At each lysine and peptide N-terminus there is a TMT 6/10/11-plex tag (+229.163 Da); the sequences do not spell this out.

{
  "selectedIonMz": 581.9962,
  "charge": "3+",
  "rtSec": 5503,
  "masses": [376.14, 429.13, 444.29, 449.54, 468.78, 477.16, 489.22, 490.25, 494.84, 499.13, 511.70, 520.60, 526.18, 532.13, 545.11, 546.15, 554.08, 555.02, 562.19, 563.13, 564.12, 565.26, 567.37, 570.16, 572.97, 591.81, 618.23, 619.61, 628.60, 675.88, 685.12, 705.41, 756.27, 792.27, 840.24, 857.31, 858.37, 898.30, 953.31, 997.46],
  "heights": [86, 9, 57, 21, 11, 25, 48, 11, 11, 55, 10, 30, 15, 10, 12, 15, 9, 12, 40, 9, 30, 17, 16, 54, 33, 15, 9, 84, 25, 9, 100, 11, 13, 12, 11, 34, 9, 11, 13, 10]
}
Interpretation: YSYLTPDLWK, probability 0.99
Modifications: only the fixed ones | Theoretical neutral mass: 1742.9649 Da | Share of listed intensity explained: 42% | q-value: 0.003 | Protein match: Small ribosomal subunit protein uS5 (RPS2, P15880) | Position in protein: 248-257 | Organism: Homo sapiens | Residues the ladder does not order: Y1-L4, P6-L8
Annotated peaks:
mz,ion
685.12,b9++
376.14,y1+
444.29,y5++
562.19,y2+
857.31,b5+
526.18,b7-H2O++
591.81,b8++
756.27,b4+
545.11,y2-NH3+
494.84,y6++
468.78,b6-H2O++
858.37,b5+ isotope
563.13,y2+ isotope
429.13,b5++

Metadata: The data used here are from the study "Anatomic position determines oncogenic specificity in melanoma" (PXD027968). The sample originates from Homo sapiens. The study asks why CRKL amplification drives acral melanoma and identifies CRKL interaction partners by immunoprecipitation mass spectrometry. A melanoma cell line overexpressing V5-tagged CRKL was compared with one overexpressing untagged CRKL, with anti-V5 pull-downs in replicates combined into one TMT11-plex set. Sample details: strain: WM3918; material: melanoma cells; genotype: CRKL overexpression; extract: anti-V5 immunoprecipitation; multiplexed groups: V5-tagged CRKL bait (6 replicates) and untagged CRKL control (5 replicates). Enzyme used for proteolysis: trypsin. Mass spectrometer: Orbitrap Fusion Lumos. Fragmentation method: CID. The fragment scans are low resolution (about ±0.5 m/z).